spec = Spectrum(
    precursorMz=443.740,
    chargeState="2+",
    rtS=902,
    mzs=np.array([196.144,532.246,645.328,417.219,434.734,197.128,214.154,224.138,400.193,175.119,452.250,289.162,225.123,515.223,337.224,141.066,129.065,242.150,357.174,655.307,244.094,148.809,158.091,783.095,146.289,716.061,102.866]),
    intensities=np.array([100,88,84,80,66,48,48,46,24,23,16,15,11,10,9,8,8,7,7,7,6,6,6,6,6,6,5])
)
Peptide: QLLDQNR
Conf.: 0.99
Could also be: none close
PTMs: none
Molecular formula: C36H63N13O13
Monoisotopic mass: 885.4668 Da
Intensity explained: 73%
Stretches of unproven order: Q1-L2
Marked peaks: 175.119 [y1], 289.162 [y2], 417.219 [y3], 532.246 [y4], 645.328 [y5], 242.150 [b2], 158.091 [y1-NH3], 400.193 [y3-NH3], 515.223 [y4-NH3], 224.138 [b2-H2O], 225.123 [b2-NH3], 337.224 [b3-H2O], 452.250 [b4-H2O], 214.154 [a2], 434.734 [parent-H2O²⁺], 244.094 [internal-DQ], 357.174 [internal-LDQ]

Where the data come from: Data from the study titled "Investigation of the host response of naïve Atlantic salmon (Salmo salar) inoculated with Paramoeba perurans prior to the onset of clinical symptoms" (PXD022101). The analysed material came from Salmo salar. Experimental condition: material: blood serum. Proteins were subjected to digestion with trypsin. The spectra come from Q Exactive, and fragmentation was by HCD.